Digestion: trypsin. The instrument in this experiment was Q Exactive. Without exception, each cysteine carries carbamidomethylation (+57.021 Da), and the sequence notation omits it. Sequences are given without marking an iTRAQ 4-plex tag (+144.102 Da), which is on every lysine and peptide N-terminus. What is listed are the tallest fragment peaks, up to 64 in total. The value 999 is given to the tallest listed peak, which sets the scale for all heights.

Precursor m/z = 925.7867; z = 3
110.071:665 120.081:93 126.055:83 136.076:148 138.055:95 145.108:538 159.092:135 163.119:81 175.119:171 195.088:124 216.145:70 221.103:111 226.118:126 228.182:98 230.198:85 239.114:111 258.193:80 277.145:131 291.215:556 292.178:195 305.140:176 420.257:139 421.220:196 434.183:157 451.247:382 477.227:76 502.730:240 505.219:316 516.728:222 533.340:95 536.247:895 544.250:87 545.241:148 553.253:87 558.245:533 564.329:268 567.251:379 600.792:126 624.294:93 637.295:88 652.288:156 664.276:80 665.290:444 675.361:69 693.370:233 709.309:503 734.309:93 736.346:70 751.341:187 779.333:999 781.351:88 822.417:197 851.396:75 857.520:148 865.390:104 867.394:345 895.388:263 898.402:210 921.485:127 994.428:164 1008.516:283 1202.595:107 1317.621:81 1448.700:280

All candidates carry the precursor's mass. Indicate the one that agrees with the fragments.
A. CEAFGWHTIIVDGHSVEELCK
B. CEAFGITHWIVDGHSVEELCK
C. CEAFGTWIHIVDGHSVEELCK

A: CEAFGWHTIIVDGHSVEELCK. Ion types: b and y; matched: 17 for A, 14 for B and 14 for C.

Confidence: 99%
Labelled peaks: 291.22: y1 | 451.25: y2 | 564.33: y3 | 693.37: y4 | 822.42: y5 | 921.49: y6 | 1008.52: y7 | 1202.60: y9 | 1317.62: y10 | 305.14: b1 | 434.18: b2 | 505.22: b3 | 652.29: b4 | 709.31: b5 | 895.39: b6 | 516.73: b7^2 | 567.25: b8^2 | 675.36: y4-18 | 558.25: b8-18^2 | 277.15: a1 | 477.23: a3 | 624.29: a4 | 867.39: a6 | 195.09: internal GH | 221.10: internal HT-18 | 239.11: internal HT | 110.07: immonium H | 120.08: immonium F | 159.09: immonium W | 145.11: intact tag